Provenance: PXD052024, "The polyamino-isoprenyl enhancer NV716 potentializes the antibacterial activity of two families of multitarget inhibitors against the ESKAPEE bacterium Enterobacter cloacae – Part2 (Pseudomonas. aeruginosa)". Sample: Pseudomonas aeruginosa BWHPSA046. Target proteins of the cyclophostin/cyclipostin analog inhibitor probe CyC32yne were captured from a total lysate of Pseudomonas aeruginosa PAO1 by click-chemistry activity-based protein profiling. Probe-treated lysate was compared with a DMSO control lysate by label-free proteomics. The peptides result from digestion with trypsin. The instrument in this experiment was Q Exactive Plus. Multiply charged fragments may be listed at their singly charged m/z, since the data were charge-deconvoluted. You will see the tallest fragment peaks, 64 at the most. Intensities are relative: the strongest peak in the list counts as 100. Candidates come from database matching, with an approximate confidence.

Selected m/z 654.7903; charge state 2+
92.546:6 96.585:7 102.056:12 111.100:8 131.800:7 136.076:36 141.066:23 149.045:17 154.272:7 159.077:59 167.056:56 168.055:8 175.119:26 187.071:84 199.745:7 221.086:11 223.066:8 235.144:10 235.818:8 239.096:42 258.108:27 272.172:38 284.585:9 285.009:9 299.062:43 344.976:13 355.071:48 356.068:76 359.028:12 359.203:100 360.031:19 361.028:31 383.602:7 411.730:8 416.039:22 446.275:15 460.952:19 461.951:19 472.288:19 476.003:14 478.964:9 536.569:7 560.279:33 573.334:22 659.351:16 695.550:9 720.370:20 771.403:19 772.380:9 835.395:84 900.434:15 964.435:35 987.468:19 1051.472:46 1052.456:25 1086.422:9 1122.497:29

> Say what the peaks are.
E immonium at 102.056, a2 at 159.077, y1 at 175.119, b2 at 187.071, b3 at 258.108, y2 at 272.172, y3 at 359.203, y4 at 472.288, y5 at 573.334, y6 at 720.370, y7-64 at 771.403, y7 at 835.395, y8 at 964.435, y9-64 at 987.468, y9 at 1051.472, y10 at 1122.497

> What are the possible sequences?
GEASEDM(+15.99)TISPR [very strong]